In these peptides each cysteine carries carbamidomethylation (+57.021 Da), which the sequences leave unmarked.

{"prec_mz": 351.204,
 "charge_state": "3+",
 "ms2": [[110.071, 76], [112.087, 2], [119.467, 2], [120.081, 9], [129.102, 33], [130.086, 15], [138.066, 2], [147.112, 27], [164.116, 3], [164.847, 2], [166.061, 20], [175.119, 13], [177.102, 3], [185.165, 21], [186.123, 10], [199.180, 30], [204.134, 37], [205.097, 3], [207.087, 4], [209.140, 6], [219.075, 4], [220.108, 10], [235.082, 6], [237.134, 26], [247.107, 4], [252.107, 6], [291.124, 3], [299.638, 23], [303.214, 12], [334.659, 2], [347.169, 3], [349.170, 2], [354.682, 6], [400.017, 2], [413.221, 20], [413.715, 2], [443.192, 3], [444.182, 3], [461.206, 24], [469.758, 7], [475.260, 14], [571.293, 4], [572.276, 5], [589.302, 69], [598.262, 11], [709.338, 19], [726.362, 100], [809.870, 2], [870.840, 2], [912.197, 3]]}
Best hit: IIVHNGDRK
P(correct): 99%
Modified residues: none
Calculated mass: 1050.5934 Da
Intensity explained: 67%
Bonds covered: 7 of 8
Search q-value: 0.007
Order not fixed by the main ion series: G6-D7
Marked peaks: 147.112 y1, 303.214 y2, 475.260 y4, 589.302 y5, 726.362 y6, 413.221 y7^2+, 469.758 y8^2+, 129.102 y1-18, 130.086 y1-17, 571.293 y5-18, 572.276 y5-17, 709.338 y6-17, 354.682 y6-18^2+, 199.180 a2, 209.140 int. VH-28, 237.134 int. VH, 252.107 int. HN, 110.071 imm. H, 112.087 imm. R-17

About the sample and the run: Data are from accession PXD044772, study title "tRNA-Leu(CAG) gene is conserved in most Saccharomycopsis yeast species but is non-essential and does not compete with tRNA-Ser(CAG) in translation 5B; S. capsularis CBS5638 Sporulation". Origin (species): Saccharomycopsis capsularis. Cells from sporulation plates (YM agar, 25°C, 24 days) lysed and digested with LysC/trypsin using the Preomics iST kit, with or without iST column fractionation; C18 nanoLC (60 or 180 min) on Q Exactive, data-dependent top-12 HCD. Digestion of the proteins employed trypsin. Instrument for these spectra: Q Exactive. Where isotope peaks gave a fragment's charge, it was converted to its singly charged m/z.